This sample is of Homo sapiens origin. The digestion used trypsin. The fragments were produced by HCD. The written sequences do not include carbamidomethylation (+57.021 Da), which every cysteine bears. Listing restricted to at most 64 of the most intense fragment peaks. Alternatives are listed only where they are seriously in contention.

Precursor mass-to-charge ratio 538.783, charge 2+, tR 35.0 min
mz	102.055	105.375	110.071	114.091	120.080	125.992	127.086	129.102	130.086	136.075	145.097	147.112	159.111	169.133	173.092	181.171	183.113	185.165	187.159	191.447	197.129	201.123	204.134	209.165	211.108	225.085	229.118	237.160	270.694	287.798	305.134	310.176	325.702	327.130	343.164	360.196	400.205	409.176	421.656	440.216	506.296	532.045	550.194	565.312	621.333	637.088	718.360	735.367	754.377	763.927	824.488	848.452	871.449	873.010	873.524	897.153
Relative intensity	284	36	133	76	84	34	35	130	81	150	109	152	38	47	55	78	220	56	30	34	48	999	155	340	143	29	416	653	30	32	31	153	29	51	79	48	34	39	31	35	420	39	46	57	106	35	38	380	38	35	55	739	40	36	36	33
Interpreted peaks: 102.06 (a(1)); 129.10 (y(1)-18); 130.09 (y(1)-17); 136.08 (imm Y); 147.11 (y(1)); 169.13 (PV-28 internal); 197.13 (PV internal); 201.12 (a(2)); 211.11 (b(2)-18); 229.12 (b(2)); 310.18 (y(2)); 327.13 (NDP internal); 343.16 (IND internal); 440.22 (INDP internal); 506.30 (y(4)); 735.37 (y(6)); 848.45 (y(7))
First choice: (+42.01)-SVINDPVYK - very strong, 99%
Molecular formula: C49H77N11O16 | Monoisotopic mass: 1075.5550 Da | Intensity explained: 58% | Bonds covered: 5 of 8 | Protein: UDP-glucuronosyltransferase 2B15 (UGT2B15, P54855) | Position in protein: 432-440 | Neutral mass: 1075.551 Da | Order taken from the database: S1-V2, N4-D5, P6-V7